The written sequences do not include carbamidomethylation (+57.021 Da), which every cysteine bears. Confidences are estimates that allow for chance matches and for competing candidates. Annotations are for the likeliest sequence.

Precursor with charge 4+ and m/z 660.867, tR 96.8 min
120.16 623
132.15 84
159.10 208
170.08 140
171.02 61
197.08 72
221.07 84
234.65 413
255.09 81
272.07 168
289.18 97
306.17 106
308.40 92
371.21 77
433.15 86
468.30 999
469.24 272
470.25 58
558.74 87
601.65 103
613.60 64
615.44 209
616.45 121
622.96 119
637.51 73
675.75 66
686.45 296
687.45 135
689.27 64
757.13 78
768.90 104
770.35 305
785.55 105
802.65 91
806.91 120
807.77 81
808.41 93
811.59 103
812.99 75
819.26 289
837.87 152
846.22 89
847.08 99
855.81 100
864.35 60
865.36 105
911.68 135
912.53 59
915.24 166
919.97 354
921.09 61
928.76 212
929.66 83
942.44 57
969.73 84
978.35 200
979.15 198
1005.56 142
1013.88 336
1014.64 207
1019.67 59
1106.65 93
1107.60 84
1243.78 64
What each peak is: 272.07 y2 +PR, 371.21 y3 +V, 468.30 y4 +P, 234.65 y4(2+), 615.44 y5 +F, 308.40 y5(2+), 686.45 y6 +A, 785.55 y7 +V, 1019.67 y9 +SF, 1106.65 y10 +S, 1243.78 y11 +H, 757.13 y14(2+) +GLV, 806.91 y15(2+) +V, 911.68 y17(2+) +PL, 811.59 b14(2+), 928.76 b16(2+) +SF, 978.35 b17(2+) +V, 1013.88 b18(2+) +A, 255.09 y2-17, 689.27 b5-17, 802.65 b14-18(2+), 306.17 a2, 819.26 b6 or y22(3+), 919.97 b16-18(2+) or b16-17(2+), 120.16 imm F, 159.10 imm W, 469.24 y4 13C, 687.45 y6 13C
Best hit: WFESRLPLVGLVHSSFVAFPVPR 99%
PTMs: none
Calculated mass: 2639.4376 Da
Share of listed intensity explained: 62%
Cleavages seen: 12 of 22
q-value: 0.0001
Stretches of unproven order: W1-L6, P7-L8, G10-V12, S15-F16, P22-R23

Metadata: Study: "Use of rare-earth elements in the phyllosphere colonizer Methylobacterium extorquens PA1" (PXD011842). Sample species: Methylorubrum extorquens PA1. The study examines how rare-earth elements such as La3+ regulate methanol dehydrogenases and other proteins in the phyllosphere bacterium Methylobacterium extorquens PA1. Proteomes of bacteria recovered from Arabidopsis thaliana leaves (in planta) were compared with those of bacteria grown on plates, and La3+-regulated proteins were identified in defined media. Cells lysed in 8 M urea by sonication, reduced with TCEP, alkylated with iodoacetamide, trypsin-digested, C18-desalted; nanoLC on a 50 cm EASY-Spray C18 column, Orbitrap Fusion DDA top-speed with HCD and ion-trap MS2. Experimental condition: strain: PA1; material: bacterial cells. Protease used: trypsin. Instrument and fragmentation method: Orbitrap Fusion, HCD. Fragment masses are of low resolution, good to about 0.5 m/z.